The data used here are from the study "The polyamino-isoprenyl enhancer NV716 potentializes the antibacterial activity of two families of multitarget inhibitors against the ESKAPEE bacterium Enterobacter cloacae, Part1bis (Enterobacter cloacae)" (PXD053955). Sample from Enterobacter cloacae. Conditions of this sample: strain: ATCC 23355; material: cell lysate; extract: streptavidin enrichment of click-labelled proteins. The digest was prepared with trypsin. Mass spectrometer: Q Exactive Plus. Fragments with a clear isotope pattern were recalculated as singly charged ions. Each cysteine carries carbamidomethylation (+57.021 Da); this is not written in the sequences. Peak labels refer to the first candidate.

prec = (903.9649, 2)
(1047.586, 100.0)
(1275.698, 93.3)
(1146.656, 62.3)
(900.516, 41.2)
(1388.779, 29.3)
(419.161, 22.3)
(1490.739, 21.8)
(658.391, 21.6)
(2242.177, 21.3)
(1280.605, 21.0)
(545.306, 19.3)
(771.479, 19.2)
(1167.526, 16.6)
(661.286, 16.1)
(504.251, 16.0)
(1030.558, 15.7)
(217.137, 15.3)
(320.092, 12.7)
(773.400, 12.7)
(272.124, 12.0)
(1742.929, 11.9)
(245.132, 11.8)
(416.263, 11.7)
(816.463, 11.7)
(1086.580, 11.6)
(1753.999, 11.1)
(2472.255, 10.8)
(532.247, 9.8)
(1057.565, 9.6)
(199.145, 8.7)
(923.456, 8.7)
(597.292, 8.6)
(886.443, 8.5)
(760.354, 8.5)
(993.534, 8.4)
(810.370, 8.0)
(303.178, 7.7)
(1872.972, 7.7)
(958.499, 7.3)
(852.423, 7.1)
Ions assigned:
303.178 y2
416.263 y3
545.306 y4
658.391 y5
771.479 y6
900.516 y7
1047.586 y8
1146.656 y9
1275.698 y10
1388.779 y11
272.124 b3
419.161 b4
532.247 b5
661.286 b6
760.354 b7
1030.558 y8-NH3
597.292 b6-CH4SO
504.251 a5
320.092 internal GDM[+15.9949]
Match: VGDM[+15.9949]IEVFEIIEIQR
Est. probability: 99%
Next best: -
Modified residues: oxidation on M4 | Theoretical neutral mass: 1805.9233 Da | Bond coverage: 11 of 14 | Measured neutral mass: 1805.915 Da | Residues whose order the peaks leave open: V1-D3, Q14-R15